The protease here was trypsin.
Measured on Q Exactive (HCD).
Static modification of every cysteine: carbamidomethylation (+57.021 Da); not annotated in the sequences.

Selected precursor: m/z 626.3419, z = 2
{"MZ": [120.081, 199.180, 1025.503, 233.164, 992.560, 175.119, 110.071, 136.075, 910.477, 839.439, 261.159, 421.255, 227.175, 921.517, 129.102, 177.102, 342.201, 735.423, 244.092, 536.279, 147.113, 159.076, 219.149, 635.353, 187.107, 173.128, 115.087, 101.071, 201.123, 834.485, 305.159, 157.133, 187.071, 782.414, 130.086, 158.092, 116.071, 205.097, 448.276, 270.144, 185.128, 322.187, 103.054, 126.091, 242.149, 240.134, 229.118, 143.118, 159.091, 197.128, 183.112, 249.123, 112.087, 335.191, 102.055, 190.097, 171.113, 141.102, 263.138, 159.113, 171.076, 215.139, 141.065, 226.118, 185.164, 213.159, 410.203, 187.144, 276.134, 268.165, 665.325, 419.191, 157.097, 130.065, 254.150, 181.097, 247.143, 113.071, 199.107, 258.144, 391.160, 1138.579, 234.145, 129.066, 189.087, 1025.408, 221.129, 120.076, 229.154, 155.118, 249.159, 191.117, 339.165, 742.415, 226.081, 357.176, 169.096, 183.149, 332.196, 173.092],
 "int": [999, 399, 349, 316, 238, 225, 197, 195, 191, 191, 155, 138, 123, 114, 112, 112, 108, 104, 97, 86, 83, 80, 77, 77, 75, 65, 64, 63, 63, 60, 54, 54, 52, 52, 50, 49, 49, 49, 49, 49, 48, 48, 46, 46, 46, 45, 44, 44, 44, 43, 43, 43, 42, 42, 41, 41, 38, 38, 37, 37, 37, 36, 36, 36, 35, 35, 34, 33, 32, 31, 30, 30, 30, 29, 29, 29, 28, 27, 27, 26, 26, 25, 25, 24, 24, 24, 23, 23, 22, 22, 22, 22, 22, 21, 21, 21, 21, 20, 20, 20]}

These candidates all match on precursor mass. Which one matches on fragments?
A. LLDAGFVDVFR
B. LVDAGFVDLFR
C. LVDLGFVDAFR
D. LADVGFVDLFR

A, sequence LLDAGFVDVFR. Ion matches (b and y): 12 for A, 4 for B, 4 for C and 4 for D.

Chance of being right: 99%
Ions assigned: immonium F at 120.081; a2 at 199.180; y9 at 1025.503; y1 at 175.119; y8 at 910.477; y7 at 839.439; y3 at 421.255; b2 at 227.175; int(GF-CO) at 177.102; b3 at 342.201; int(DAG) at 244.092; y4 at 536.279; int(DA-CO) at 159.076; int(FV-CO) at 219.149; y5 at 635.353; int(AG-CO) at 101.071; int(LD-CO) at 201.123; y2-NH3 at 305.159; int(DA) at 187.071; y6 at 782.414; y1-NH3 at 158.092; int(GF) at 205.097; y2 at 322.187; int(LD) at 229.118; immonium R-NH3 at 112.087; int(AGF) at 276.134; int(GFVD) at 419.191; int(FV) at 247.143; int(DAGF) at 391.160; y10 at 1138.579; int(AG) at 129.066; int(LDAG) at 357.176